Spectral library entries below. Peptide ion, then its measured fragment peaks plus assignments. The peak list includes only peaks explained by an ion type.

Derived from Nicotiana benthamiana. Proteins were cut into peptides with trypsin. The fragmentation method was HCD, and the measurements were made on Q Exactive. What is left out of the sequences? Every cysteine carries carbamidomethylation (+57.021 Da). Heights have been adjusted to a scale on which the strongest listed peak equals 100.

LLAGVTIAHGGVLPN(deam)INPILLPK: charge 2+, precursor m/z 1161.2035
183.15/19 (int. LP-28)
211.14/21 (int. LP)
226.15/14 (y2-18)
227.18/8 (b2)
244.17/99 (y2)
324.23/23 (int. PIL)
325.19/14 (int. INP)
341.22/10 (int. LAGV)
357.25/27 (y3)
426.31/8 (a5)
438.27/12 (int. INPI)
440.21/30 (int. PN(deam)IN)
454.30/9 (b5)
470.33/16 (y4)
537.34/9 (b6-18)
555.35/13 (b6)
668.44/7 (b7)
680.47/24 (y6)
707.91/11 (b15^2)
721.46/8 (b8-18)
739.47/8 (b8)
764.45/16 (b16^2)
791.97/8 (y15^2)
794.52/8 (y7)
812.47/7 (b17-18^2)
821.47/33 (b17^2)
848.54/11 (a9)
870.00/25 (b18^2)
876.53/36 (b9)
907.59/11 (y8)
926.54/14 (b19^2)
933.55/14 (b10)
990.58/10 (b11)
1089.64/47 (b12)
1119.68/30 (y10)
1202.72/100 (b13)
1232.77/17 (y11)
1388.85/11 (y13)
1414.80/23 (b15)
1445.88/42 (y14)
1527.89/27 (b16)
1582.93/37 (y15)
1641.94/66 (b17)
1653.97/29 (y16)
1852.07/14 (b19)
1965.16/22 (b20)
2078.25/43 (b21)
Probability: 98%